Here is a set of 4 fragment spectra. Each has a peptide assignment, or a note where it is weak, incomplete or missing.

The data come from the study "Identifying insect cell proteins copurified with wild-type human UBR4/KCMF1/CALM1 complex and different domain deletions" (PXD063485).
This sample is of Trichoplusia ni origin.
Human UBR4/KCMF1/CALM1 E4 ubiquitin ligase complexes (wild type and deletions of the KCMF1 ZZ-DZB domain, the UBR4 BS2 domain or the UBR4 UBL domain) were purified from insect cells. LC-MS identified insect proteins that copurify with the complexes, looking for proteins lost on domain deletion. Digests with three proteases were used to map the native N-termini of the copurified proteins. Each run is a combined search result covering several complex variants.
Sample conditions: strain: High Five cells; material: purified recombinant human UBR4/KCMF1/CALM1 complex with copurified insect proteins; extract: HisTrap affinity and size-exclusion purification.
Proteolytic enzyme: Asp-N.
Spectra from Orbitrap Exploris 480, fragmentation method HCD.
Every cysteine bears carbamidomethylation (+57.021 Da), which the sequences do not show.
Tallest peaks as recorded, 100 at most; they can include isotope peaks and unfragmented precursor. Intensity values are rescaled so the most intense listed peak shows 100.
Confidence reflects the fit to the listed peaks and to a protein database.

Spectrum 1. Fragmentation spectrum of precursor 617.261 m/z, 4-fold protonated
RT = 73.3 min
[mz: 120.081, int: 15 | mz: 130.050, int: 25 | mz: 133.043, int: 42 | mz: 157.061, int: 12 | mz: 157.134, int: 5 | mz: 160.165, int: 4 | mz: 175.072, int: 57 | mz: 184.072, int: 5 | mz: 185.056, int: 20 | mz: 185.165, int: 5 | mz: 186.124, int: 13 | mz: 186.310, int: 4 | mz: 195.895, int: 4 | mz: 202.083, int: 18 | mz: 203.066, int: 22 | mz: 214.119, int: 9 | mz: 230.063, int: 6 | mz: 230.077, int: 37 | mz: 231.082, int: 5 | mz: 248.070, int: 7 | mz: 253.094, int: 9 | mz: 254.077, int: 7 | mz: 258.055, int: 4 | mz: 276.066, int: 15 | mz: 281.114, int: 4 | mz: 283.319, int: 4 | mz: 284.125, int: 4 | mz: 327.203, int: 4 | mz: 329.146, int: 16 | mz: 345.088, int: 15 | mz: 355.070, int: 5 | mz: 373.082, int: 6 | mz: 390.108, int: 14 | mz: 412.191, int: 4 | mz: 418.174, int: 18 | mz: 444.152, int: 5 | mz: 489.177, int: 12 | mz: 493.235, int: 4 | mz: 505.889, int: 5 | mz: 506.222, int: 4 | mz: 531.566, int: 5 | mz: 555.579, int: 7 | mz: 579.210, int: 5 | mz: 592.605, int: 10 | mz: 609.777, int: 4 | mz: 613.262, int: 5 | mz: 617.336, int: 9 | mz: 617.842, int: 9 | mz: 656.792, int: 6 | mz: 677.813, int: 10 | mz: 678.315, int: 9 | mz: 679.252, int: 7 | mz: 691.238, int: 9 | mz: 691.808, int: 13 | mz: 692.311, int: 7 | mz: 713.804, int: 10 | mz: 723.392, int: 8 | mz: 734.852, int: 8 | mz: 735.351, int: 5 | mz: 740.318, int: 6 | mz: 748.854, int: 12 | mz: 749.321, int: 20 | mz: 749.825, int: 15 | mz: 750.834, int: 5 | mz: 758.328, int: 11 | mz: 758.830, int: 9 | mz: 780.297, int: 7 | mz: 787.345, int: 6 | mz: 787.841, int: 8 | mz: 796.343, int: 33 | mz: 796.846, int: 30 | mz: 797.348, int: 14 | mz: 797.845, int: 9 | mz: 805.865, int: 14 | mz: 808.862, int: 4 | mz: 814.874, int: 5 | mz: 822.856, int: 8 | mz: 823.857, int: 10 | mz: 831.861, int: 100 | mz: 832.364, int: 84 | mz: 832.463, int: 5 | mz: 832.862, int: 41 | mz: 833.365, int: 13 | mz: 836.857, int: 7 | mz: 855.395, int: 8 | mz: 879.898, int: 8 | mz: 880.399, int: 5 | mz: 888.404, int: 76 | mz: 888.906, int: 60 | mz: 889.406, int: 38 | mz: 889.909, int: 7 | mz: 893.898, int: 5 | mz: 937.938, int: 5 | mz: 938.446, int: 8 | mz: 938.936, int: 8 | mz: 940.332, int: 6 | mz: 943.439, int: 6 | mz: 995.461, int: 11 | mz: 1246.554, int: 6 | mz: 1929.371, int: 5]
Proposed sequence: DSCDNVIAGFRYKCTTCHDF
ID confidence: 0.99
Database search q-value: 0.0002
Neutral mass: 2465.015 Da
Annotated peaks: [(281.114, "y2"), (418.174, "y3"), (679.252, "y5"), (780.297, "y6"), (940.332, "y7"), (796.343, "y12^2"), (831.861, "y13^2"), (888.404, "y14^2"), (592.605, "y14^3"), (937.938, "y15^2"), (203.066, "b2"), (691.238, "b6"), (787.345, "y12-H2O^2"), (822.856, "y13-H2O^2"), (879.898, "y14-NH3^2"), (185.056, "b2-H2O"), (345.088, "b3-H2O"), (175.072, "a2"), (186.124, "internal NV-CO"), (202.083, "internal DN-CO"), (214.119, "internal NV"), (230.077, "internal DN"), (248.070, "internal SC"), (253.094, "internal HD"), (276.066, "internal CD"), (327.203, "internal NVI"), (329.146, "internal DNV"), (390.108, "internal CDN"), (489.177, "internal CDNV"), (120.081, "imm(F)"), (133.043, "imm(C(cam))"), (231.082, "internal DN M+1"), (787.841, "y12-H2O^2 M+1"), (796.846, "y12^2 M+1"), (797.348, "y12^2 M+2"), (797.845, "y12^2 M+3"), (832.364, "y13^2 M+1"), (832.862, "y13^2 M+2"), (833.365, "y13^2 M+3"), (880.399, "y14-NH3^2 M+1"), (888.906, "y14^2 M+1"), (889.406, "y14^2 M+2"), (889.909, "y14^2 M+3"), (938.446, "y15^2 M+1")]

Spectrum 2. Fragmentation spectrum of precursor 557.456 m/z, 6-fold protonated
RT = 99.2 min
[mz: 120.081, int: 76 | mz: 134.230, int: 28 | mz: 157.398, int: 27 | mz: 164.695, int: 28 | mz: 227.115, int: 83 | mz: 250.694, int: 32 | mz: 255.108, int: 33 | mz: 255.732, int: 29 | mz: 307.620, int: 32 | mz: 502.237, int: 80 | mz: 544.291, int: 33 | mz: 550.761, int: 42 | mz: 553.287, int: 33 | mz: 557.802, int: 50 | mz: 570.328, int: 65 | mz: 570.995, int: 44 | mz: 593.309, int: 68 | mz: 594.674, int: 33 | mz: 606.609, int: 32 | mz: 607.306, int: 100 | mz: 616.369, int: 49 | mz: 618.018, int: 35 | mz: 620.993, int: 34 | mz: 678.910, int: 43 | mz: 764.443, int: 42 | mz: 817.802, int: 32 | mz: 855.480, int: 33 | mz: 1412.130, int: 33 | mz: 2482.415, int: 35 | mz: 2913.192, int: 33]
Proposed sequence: DRGIKGDCTPLM[+15.9949]EAASAGHVDIVRLLIAHHA
ID confidence: 0.60
Neutral mass: 3338.692 Da
Annotated peaks: [(227.115, "y2"), (678.910, "y12^2"), (502.237, "b9^2"), (550.761, "b10^2"), (607.306, "b11^2"), (255.108, "b2-NH3")]

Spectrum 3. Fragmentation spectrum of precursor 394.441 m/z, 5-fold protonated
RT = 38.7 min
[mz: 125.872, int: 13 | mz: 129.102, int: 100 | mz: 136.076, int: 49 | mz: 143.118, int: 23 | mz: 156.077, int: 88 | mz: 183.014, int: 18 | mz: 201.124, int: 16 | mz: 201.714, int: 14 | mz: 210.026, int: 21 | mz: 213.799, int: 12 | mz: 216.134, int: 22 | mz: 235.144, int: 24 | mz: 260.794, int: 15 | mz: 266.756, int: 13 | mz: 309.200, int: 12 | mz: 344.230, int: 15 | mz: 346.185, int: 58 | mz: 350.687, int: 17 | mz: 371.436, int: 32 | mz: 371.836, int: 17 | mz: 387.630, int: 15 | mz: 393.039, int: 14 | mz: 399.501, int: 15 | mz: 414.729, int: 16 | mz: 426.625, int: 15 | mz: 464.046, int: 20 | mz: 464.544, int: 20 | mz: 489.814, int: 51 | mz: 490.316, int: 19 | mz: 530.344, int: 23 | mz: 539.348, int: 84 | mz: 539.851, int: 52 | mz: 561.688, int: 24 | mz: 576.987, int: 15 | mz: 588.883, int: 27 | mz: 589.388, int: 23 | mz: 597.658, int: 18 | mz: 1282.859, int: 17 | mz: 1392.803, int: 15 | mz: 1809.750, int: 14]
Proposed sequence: DGLKSKYVVIRPKKSLH
ID confidence: 0.90
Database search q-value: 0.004
Neutral mass: 1967.169 Da
Annotated peaks: [(156.077, "y1"), (489.814, "y8^2"), (539.348, "y9^2"), (588.883, "y10^2"), (561.688, "y14^3"), (371.436, "y16^5"), (530.344, "y9-H2O^2"), (344.230, "internal KSK"), (136.076, "imm(Y)"), (490.316, "y8^2 M+1"), (539.851, "y9^2 M+1"), (589.388, "y10^2 M+1")]

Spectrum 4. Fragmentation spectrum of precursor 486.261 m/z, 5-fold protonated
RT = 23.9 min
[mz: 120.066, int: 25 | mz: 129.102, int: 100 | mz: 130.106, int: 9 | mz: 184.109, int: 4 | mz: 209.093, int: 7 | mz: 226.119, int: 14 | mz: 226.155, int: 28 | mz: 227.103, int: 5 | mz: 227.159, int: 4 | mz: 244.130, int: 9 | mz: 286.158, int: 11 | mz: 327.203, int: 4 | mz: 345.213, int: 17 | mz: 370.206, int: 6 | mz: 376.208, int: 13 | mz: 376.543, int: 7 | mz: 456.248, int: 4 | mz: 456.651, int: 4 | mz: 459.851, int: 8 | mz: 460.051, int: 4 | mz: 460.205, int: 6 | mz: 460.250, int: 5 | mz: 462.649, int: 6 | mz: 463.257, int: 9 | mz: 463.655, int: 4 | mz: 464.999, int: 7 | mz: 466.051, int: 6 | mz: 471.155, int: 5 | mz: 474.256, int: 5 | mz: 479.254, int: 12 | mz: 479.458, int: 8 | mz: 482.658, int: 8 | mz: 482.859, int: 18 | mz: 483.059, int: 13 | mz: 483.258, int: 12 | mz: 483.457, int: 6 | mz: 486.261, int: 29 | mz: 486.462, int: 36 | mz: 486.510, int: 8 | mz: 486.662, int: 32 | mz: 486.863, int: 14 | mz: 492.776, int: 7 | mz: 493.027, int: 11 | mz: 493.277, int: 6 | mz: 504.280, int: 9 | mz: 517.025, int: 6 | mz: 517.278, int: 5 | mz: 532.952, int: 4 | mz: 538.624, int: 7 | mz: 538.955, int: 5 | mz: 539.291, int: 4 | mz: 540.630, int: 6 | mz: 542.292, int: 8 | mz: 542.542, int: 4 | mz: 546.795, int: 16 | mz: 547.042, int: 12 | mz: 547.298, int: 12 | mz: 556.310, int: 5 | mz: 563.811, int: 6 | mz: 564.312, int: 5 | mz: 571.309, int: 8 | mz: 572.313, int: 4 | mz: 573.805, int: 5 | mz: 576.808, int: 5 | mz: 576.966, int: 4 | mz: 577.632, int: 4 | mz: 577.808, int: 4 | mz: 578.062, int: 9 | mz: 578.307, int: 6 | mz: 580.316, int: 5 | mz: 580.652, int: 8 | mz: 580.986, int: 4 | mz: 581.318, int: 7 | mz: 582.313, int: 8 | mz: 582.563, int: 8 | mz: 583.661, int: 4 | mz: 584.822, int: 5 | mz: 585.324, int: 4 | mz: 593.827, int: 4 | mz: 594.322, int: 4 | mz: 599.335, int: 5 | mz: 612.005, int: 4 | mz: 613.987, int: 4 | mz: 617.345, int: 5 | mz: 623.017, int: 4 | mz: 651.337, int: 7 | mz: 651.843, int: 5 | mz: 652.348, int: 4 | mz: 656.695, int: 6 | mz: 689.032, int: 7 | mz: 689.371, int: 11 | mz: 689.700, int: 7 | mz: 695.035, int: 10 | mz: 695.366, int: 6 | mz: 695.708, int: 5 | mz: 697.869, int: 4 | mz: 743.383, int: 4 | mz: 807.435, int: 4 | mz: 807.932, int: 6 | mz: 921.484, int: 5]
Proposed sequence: DKSETKVERVEPKSDKPEPKT
ID confidence: 0.99
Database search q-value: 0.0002
Neutral mass: 2426.269 Da
Annotated peaks: [(120.066, "y1"), (345.213, "y3"), (474.256, "y4"), (571.309, "y5"), (286.158, "y5^2"), (563.811, "y10^2"), (376.208, "y10^3"), (504.280, "y13^3"), (580.316, "y15^3"), (623.017, "y16^3"), (656.695, "y17^3"), (463.257, "y20^5"), (244.130, "b2"), (460.205, "b4"), (651.337, "b11^2"), (807.435, "b14^2"), (538.624, "b14^3"), (576.966, "b15^3"), (695.035, "b18^3"), (327.203, "y3-H2O"), (456.248, "y4-H2O"), (226.119, "b2-H2O"), (227.103, "b2-NH3"), (578.307, "b10-NH3^2"), (482.658, "prec-H2O^5"), (482.859, "prec-NH3^5"), (486.261, "prec^5"), (556.310, "internal PKSDK"), (376.543, "y10^3 M+1"), (483.059, "prec-NH3^5 M+1"), (483.258, "prec-NH3^5 M+2"), (483.457, "prec-NH3^5 M+3"), (486.462, "prec^5 M+1"), (486.662, "prec^5 M+2"), (486.863, "prec^5 M+3"), (538.955, "b14^3 M+1"), (539.291, "b14^3 M+2"), (564.312, "y10^2 M+1"), (572.313, "y5 M+1"), (580.652, "y15^3 M+1"), (580.986, "y15^3 M+2"), (581.318, "y15^3 M+3"), (651.843, "b11^2 M+1"), (652.348, "b11^2 M+2"), (695.366, "b18^3 M+1"), (807.932, "b14^2 M+1")]